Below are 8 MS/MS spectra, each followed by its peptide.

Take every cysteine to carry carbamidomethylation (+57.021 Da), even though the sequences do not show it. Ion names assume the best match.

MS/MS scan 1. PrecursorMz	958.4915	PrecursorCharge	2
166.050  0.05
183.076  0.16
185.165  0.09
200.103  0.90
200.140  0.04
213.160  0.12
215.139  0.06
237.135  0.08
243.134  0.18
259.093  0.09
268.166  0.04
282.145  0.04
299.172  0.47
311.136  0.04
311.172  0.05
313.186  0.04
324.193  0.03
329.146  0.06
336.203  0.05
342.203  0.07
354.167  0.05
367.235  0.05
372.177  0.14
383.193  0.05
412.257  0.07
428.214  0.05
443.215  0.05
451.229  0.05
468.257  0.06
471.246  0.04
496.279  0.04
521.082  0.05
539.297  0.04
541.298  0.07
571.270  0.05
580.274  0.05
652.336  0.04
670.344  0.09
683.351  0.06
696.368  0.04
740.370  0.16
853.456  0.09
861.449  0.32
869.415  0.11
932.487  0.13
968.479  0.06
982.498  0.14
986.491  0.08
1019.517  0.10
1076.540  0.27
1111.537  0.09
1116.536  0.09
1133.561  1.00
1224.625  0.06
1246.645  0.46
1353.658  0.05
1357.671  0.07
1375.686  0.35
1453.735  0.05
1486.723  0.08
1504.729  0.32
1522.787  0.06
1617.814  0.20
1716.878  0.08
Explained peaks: 861.449 is y7 | 932.487 is y8 +A | 1019.517 is y9 +S | 1076.540 is y10 +G | 1133.561 is y11 +G | 1246.645 is y12 +I | 1375.686 is y13 +E | 1504.729 is y14 +E | 1617.814 is y15 +L | 1716.878 is y16 +V | 200.103 is b2 +AQ | 299.172 is b3 +V | 412.257 is b4 +L | 541.298 is b5 +E | 670.344 is b6 +E | 1522.787 is b15 | 1116.536 is y11-NH3 | 1357.671 is y13-H2O | 1486.723 is y14-H2O | 183.076 is b2-NH3 | 282.145 is b3-NH3 | 652.336 is b6-H2O | 185.165 is int(VL-CO) | 213.160 is int(VL) | 215.139 is int(LE-CO) | 243.134 is int(LE) | 259.093 is int(EE) | 324.193 is int(VLE-H2O) | 342.203 is int(VLE) | 354.167 is int(LEE-H2O) | 372.177 is int(LEE) | 443.215 is int(VDEV) | 468.257 is int(PRVD) | 471.246 is int(VLEE) | 696.368 is int(PRVDEV)
Leading candidate: AQVLEEIGGSAPRVDEVF [0.99]
Elemental formula: C84H134N22O29
Mass error: -0.1 ppm
Bond coverage: 11 of 17
Residues whose order the peaks leave open: A1-Q2, P12-D15, E16-F18

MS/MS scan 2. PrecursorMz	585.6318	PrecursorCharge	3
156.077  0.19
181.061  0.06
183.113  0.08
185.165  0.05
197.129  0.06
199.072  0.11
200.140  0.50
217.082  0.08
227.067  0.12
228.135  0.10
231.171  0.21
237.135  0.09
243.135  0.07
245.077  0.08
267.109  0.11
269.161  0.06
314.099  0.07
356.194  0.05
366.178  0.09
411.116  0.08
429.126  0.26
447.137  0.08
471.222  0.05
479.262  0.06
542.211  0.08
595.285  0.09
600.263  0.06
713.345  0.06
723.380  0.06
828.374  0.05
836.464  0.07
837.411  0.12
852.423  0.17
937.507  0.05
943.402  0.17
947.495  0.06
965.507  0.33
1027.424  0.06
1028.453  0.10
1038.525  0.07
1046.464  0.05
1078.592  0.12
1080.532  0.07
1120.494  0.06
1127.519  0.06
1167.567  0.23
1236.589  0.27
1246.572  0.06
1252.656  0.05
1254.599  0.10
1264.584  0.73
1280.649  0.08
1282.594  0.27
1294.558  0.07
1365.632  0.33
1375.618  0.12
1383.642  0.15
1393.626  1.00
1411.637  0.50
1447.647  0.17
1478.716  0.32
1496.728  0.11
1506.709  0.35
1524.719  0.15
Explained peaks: 231.171 is y2 +VL | 245.077 is b2 +ED | 447.137 is b4 +SD | 1046.464 is b9 | 1282.594 is b11 +VH | 1411.637 is b12 +E | 1524.719 is b13 +I | 227.067 is b2-H2O | 314.099 is b3-H2O | 429.126 is b4-H2O | 542.211 is b5-H2O | 1028.453 is b9-H2O | 1127.519 is b10-H2O | 1264.584 is b11-H2O | 1393.626 is b12-H2O | 1506.709 is b13-H2O | 217.082 is a2 | 1254.599 is a11 | 1383.642 is a12 | 1496.728 is a13 | 237.135 is int(VH) | 243.135 is int(EI) | 267.109 is int(HE) | 366.178 is int(VHE) | 479.262 is int(VHEI)
Leading candidate: EDSDLKKDDVHEIVL [0.90]
Elemental formula: C75H123N19O29
Mass error: +0.1 ppm
Bond coverage: 6 of 14
Residues whose order the peaks leave open: E1-D2, S3-D4, L5-D9, V10-H11, V14-L15

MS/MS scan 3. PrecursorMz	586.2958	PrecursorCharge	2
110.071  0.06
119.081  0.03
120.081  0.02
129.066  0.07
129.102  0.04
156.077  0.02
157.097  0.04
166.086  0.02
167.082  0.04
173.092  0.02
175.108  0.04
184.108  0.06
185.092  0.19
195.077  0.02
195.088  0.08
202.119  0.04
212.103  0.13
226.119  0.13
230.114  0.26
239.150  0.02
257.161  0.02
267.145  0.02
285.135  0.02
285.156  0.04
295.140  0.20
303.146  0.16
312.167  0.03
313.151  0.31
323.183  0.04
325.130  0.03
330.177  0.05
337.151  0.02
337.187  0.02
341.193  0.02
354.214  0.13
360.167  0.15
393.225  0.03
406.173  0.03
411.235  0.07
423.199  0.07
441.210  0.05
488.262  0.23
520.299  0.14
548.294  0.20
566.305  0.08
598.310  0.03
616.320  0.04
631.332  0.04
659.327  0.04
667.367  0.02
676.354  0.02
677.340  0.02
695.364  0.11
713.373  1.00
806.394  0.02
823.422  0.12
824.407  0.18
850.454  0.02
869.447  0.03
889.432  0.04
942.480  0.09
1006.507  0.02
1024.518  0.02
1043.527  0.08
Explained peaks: 166.086 is y1 +F | 303.146 is y2 +H | 360.167 is y3 +G | 488.262 is y4 +K | 616.320 is y5 +Q | 713.373 is y6 +P | 942.480 is y8 +TQ | 1043.527 is y9 +T | 129.066 is b2 +GA | 230.114 is b3 +T | 869.447 is b9 | 1006.507 is b10 +H | 285.135 is y2-H2O | 824.407 is y7-NH3 | 212.103 is b3-H2O | 313.151 is b4-H2O | 441.210 is b5-H2O | 202.119 is a3 | 173.092 is int(AT) | 195.088 is int(GH) | 226.119 is int(QP) | 257.161 is int(QK) | 323.183 is int(KGH) | 354.214 is int(PQK) | 411.235 is int(PQKG) | 548.294 is int(PQKGH) | 110.071 is imm H | 120.081 is imm F
Leading candidate: GATTQPQKGHF [0.99]
Elemental formula: C51H78N16O16
Mass error: -1.0 ppm
Bond coverage: 8 of 10
Residues whose order the peaks leave open: G1-A2, T4-Q5

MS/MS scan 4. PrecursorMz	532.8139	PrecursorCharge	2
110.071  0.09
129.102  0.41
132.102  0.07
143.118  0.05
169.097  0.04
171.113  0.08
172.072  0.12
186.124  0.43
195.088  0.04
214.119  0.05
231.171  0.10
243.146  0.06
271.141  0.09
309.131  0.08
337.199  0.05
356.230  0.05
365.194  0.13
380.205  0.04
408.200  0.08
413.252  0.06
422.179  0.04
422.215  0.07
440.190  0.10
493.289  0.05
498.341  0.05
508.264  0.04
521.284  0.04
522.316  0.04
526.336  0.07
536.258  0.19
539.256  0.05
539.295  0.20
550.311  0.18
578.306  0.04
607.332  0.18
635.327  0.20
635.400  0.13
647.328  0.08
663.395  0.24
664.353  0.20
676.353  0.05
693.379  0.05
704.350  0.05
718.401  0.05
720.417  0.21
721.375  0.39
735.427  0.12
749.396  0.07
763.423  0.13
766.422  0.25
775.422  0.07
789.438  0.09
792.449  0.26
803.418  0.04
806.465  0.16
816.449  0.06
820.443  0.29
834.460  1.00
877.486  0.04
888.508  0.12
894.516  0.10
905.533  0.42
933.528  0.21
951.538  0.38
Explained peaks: 132.102 is y1 +L | 231.171 is y2 +V | 539.295 is y5 +HGN | 766.422 is y8 +GGI | 894.516 is y9 +K | 951.538 is y10 +G | 171.113 is b2 +IG | 356.230 is b4 +KG | 413.252 is b5 +G | 526.336 is b6 +I | 663.395 is b7 +H | 720.417 is b8 +G | 834.460 is b9 +N | 933.528 is b10 +V | 749.396 is y8-NH3 | 877.486 is y9-NH3 | 816.449 is b9-H2O | 143.118 is a2 | 498.341 is a6 | 635.400 is a7 | 806.465 is a9 | 905.533 is a10 | 243.146 is int(GKG) | 271.141 is int(GNV) | 309.131 is int(HGN) | 365.194 is int(GGIH) | 408.200 is int(HGNV) | 422.215 is int(IHGN) | 110.071 is imm H
Leading candidate: IGKGGIHGNVL [0.99]
Elemental formula: C47H81N15O13
Mass error: -0.5 ppm
Bond coverage: 10 of 10
Residues whose order the peaks leave open: none

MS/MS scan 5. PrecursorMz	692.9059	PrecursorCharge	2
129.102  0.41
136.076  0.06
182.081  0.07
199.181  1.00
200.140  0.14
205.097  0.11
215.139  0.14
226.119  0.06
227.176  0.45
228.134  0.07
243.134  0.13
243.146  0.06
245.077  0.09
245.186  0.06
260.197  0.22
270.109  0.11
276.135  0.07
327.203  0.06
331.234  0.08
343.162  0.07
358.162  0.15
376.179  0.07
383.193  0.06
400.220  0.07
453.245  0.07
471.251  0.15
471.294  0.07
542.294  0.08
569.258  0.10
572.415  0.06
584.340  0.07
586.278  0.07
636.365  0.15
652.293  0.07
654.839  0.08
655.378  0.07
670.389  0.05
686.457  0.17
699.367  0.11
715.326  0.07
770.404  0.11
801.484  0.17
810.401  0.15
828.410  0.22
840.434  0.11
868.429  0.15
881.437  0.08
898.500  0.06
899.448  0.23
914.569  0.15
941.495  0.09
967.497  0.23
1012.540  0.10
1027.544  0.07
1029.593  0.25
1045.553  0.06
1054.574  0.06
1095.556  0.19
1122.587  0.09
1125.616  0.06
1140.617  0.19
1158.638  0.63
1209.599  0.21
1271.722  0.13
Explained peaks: 260.197 is y2 +KL | 331.234 is y3 +A | 572.415 is y5 +KL | 686.457 is y6 +N | 801.484 is y7 +D | 914.569 is y8 +L | 1029.593 is y9 +D | 1158.638 is y10 +E | 1271.722 is y11 +L | 636.365 is y11(2+) | 227.176 is b2 +IL | 471.251 is b4 +ED | 941.495 is b8 | 1054.574 is b9 +L | 1125.616 is b10 +A | 199.181 is a2 | 200.140 is int(AK) | 215.139 is int(LE-CO) | 243.134 is int(LE) | 243.146 is int(NK) | 245.077 is int(ED) | 343.162 is int(LDN) | 358.162 is int(LED)
Leading candidate: ILEDLDNKLAKL [0.99]
Elemental formula: C62H109N15O20
Mass error: -0.1 ppm
Bond coverage: 10 of 11
Residues whose order the peaks leave open: K11-L12

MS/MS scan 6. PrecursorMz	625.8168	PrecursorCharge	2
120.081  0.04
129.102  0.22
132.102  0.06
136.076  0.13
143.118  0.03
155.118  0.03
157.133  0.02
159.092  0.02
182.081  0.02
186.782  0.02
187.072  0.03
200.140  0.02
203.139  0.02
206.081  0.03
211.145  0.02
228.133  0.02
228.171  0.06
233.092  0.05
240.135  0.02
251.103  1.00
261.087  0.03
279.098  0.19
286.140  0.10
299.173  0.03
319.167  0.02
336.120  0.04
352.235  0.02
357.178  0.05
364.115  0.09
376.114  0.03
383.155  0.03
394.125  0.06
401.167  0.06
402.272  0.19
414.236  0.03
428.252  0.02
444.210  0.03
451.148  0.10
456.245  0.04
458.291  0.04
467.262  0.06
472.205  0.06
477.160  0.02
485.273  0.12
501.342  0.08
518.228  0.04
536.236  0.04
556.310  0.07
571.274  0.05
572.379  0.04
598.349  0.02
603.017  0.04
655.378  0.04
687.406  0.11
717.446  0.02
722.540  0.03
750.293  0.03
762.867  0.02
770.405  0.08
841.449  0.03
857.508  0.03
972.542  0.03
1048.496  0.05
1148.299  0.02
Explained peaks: 132.102 is y1 +L | 203.139 is y2 +A | 402.272 is y4 +KA | 501.342 is y5 +V | 572.379 is y6 +A | 687.406 is y7 +D | 857.508 is y9 +GI | 972.542 is y10 +D | 279.098 is b2 +DY | 394.125 is b3 +D | 451.148 is b4 +G | 750.293 is b7 +IDA | 1048.496 is b10 +VKA | 261.087 is b2-H2O | 376.114 is b3-H2O | 251.103 is a2 | 187.072 is int(DA) | 200.140 is int(KA) | 228.171 is int(VK) | 286.140 is int(DGI) | 336.120 is int(YDG) | 357.178 is int(GIDA) | 401.167 is int(DGID) | 414.236 is int(DAVK) | 136.076 is imm Y
Leading candidate: DYDGIDAVKAAL [0.99]
Elemental formula: C55H87N13O20
Mass error: +0.0 ppm
Bond coverage: 9 of 11
Residues whose order the peaks leave open: D1-Y2, K9-A10

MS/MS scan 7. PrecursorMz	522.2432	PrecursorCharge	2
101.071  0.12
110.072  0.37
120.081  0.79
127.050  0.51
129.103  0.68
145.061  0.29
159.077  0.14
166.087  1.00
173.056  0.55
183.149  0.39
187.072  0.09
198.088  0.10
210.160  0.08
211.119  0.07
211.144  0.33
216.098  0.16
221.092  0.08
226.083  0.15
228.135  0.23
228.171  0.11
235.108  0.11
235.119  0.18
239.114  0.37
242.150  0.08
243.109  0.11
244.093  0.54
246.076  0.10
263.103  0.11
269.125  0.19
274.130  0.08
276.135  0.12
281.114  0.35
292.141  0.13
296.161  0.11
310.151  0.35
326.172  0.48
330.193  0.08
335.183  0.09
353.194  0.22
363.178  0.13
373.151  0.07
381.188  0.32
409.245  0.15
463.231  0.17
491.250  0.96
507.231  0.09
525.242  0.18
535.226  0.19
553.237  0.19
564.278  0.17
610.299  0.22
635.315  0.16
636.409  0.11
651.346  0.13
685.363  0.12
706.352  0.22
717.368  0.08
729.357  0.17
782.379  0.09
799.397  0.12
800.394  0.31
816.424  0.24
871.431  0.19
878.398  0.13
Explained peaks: 166.087 is y1 +F | 281.114 is y2 +D | 491.250 is y4 +PL | 729.357 is y6 +TH | 800.394 is y7 +A | 871.431 is y8 +A | 173.056 is b2 +GD | 244.093 is b3 +A | 553.237 is b6 +ATH | 878.398 is b9 +PLD | 263.103 is y2-H2O | 610.299 is y5-H2O | 782.379 is y7-H2O | 226.083 is b3-H2O | 535.226 is b6-H2O | 145.061 is a2 | 216.098 is a3 | 525.242 is a6 | 159.077 is int(DA-CO) | 183.149 is int(PL-CO) | 187.072 is int(DA) | 211.119 is int(TH-CO) | 211.144 is int(PL) | 235.119 is int(HP) | 239.114 is int(TH) | 292.141 is int(ATH-H2O) | 310.151 is int(ATH) | 326.172 is int(PLD) | 381.188 is int(AATH) | 463.231 is int(HPLD) | 110.072 is imm H | 120.081 is imm F
Leading candidate: GDAATHPLDF [0.99]
Elemental formula: C46H66N12O16
Mass error: -0.1 ppm
Bond coverage: 6 of 9
Residues whose order the peaks leave open: G1-D2, T5-H6, P7-L8

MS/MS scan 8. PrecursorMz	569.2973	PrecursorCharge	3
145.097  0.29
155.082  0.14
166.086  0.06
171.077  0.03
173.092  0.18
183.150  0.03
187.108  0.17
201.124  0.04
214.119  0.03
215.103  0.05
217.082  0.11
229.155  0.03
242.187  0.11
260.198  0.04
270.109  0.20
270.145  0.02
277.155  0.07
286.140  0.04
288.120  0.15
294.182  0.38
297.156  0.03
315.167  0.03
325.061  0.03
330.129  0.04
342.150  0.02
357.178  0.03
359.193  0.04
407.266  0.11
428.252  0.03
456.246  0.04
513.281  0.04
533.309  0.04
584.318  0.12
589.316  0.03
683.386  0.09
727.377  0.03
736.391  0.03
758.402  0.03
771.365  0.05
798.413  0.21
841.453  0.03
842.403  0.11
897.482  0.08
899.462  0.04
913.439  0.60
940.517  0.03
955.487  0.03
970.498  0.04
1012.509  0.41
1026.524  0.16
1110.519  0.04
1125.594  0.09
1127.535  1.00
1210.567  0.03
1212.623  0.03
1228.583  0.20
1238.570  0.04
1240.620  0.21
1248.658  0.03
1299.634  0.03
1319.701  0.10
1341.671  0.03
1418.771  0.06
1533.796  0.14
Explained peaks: 166.086 is y1 +F | 294.182 is y2 +K | 407.266 is y3 +I | 736.391 is y6 +VDD | 589.316 is y10(2+) | 1248.658 is y11 +A | 1319.701 is y12 +A | 1418.771 is y13 +V | 1533.796 is y14 +D | 173.092 is b2 +AT | 288.120 is b3 +D | 970.498 is b10 | 277.155 is y2-NH3 | 758.402 is y14-H2O(2+) | 155.082 is b2-H2O | 270.109 is b3-H2O | 145.097 is a2 | 286.140 is int(DVA) | 330.129 is int(DVD) | 357.178 is int(DVAA)
Leading candidate: ATDVAARGLDVDDIKF [0.99]
Elemental formula: C74H120N20O26
Mass error: +1.1 ppm
Bond coverage: 9 of 15
Residues whose order the peaks leave open: A1-T2, R7-D10, V11-D13

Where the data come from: The origin of the sample is Caenorhabditis elegans. The proteins were cleaved with chymotrypsin.